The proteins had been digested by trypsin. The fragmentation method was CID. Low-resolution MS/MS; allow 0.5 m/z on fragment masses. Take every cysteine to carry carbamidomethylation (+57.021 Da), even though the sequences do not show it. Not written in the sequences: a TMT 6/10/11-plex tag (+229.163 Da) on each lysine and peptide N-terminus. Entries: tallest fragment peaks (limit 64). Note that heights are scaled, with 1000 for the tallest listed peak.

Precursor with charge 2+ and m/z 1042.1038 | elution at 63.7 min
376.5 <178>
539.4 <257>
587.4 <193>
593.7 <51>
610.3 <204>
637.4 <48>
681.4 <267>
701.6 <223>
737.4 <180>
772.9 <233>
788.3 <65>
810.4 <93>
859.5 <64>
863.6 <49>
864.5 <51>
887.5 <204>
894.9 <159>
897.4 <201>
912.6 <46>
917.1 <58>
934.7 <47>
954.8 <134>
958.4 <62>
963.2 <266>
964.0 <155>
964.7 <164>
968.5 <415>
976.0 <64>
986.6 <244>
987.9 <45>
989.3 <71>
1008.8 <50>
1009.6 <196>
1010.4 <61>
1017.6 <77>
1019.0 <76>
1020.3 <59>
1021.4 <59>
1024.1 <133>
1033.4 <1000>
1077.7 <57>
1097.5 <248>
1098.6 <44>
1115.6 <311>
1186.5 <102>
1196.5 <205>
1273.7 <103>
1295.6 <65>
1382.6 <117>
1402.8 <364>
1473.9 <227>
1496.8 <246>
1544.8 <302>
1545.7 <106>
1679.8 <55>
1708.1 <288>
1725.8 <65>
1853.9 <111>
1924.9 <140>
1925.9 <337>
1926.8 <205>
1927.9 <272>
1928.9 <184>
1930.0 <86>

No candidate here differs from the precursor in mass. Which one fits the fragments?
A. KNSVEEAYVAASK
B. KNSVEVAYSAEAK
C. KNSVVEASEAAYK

Option C.

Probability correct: 0.99
Marked peaks: 539.4 -> y2, 587.4 -> b1, 610.3 -> y3, 637.4 -> b8++, 681.4 -> y4, 701.6 -> b2, 737.4 -> b10++, 772.9 -> b11++, 788.3 -> b3, 810.4 -> y5, 859.5 -> a4, 887.5 -> b4, 897.4 -> y6, 968.5 -> y7, 986.6 -> b5, 1033.4 -> parent-H2O++, 1097.5 -> y8, 1115.6 -> b6, 1196.5 -> y9, 1273.7 -> b8, 1295.6 -> y10, 1382.6 -> y11, 1402.8 -> b9, 1473.9 -> b10, 1496.8 -> y12, 1544.8 -> b11, 1545.7 -> b11 iso1